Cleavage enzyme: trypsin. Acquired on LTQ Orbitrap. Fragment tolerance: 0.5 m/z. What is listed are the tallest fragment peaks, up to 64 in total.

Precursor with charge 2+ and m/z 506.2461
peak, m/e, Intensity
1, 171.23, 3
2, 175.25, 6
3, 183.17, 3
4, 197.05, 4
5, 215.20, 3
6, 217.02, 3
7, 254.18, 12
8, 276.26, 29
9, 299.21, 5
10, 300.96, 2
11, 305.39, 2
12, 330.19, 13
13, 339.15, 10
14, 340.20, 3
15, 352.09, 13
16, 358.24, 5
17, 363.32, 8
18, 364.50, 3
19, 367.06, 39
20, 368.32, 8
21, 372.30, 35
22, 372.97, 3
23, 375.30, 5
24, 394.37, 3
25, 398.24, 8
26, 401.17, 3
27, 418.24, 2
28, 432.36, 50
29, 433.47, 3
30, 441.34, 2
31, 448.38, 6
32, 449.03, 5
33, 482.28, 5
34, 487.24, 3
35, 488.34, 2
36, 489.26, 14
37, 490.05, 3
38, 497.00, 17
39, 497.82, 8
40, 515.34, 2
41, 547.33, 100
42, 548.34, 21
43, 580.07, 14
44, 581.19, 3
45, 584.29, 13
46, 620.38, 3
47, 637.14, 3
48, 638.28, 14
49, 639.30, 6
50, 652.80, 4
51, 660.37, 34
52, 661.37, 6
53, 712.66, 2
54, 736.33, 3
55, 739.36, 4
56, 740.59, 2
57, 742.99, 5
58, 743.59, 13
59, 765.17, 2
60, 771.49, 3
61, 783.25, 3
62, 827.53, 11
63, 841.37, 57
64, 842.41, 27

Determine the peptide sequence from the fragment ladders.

Precursor m/z = 506.2461, charge = 2+, neutral mass = 1010.478 Da.

y series read C-terminus first; origin at water plus a proton (19.018):
y1 175.25: +156.23 = R
y2 276.26: +101.01 = T
y3 375.30: +99.04 = V
y4 432.36: +57.06 = G
y5 547.33: +114.97 = D
y6 660.37: +113.04 = L/I
y? 841.37: +181.00 = residues left unassigned
MH+ minus the last y ion: 170.11 = a gap consistent with A + V, or G + L/I

Reading from the N-terminal end, the b series starts at a proton (1.007):
b2 171.23: +170.22 = a gap consistent with A + V, or G + L/I
b? 352.09: +180.86 = residues left unassigned
b? 580.07: +227.98 = a gap consistent with D + L/I, or E + V, or M + P, or N + N
b? 637.14: +57.07 = G
b? 736.33: +99.19 = V
Mass difference, last b ion to MH+ minus H2O: 257.14 = a gap consistent with A + W, or C(+57.02) + P, or E + K/Q, or R + T

So far the sequence reads [170.22 Da][180.86 Da]LDGVTR, with masses in place of the unread parts. Leu and Ile weigh the same, so both are written L.

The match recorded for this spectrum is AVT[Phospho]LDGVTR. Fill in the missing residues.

170.22 Da is AV, whose residues add up to 170.106.
180.86 Da is T[Phospho], whose residues add up to 181.014.
The peptide's calculated mass is 1010.480 Da.

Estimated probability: 0.99
Peaks accounted for: 171.23: b2 | 175.25: y1 | 254.18: b3-H3PO4 | 276.26: y2 | 352.09: b3 | 358.24: y3-NH3 | 367.06: b4-H3PO4 | 372.30: y7-H3PO4^2 | 375.30: y3 | 432.36: y4 | 433.47: y4 13C | 482.28: b5-H3PO4 | 547.33: y5 | 548.34: y5 13C | 580.07: b5 | 581.19: b5 13C | 637.14: b6 | 638.28: b7-H3PO4 | 639.30: b7-H3PO4 13C | 660.37: y6 | 661.37: y6 13C | 736.33: b7 | 739.36: b8-H3PO4 | 743.59: y7-H3PO4 | 841.37: y7